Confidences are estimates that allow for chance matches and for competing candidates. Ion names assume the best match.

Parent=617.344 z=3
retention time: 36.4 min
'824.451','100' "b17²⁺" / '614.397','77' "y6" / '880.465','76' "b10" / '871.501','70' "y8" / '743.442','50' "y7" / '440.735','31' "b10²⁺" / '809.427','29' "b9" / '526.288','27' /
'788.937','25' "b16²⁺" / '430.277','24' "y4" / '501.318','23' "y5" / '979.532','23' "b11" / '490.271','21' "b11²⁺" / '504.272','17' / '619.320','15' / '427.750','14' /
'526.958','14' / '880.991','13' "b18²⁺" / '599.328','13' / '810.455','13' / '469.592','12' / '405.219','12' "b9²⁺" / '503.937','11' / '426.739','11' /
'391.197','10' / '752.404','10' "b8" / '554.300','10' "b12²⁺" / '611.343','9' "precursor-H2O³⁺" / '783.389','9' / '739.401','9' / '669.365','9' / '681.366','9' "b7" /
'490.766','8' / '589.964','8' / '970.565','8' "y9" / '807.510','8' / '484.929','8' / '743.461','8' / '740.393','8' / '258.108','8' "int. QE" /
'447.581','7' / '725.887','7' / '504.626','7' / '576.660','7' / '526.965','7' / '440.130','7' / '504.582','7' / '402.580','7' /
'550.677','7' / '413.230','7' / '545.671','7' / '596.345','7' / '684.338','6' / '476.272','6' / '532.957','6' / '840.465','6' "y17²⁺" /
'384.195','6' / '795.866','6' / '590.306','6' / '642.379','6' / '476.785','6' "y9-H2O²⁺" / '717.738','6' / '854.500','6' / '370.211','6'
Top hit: AVPRGEAAGAVQELARALA
Estimated probability: 0.99
Modifications: none; Explained intensity: 63%; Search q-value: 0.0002; Neutral mass: 1849.010 Da; Order not shown by the fragments: A1-V2, P3-A7

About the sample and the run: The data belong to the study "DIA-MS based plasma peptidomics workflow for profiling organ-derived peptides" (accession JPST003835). The sample was obtained from Mus musculus. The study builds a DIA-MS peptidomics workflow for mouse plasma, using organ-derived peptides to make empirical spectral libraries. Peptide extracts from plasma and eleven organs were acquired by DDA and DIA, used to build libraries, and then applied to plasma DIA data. Sample conditions: material: cerebellum; extract: endogenous peptide extract. No digest: the peptides were measured without adding a protease. Spectrometer: timsTOF HT.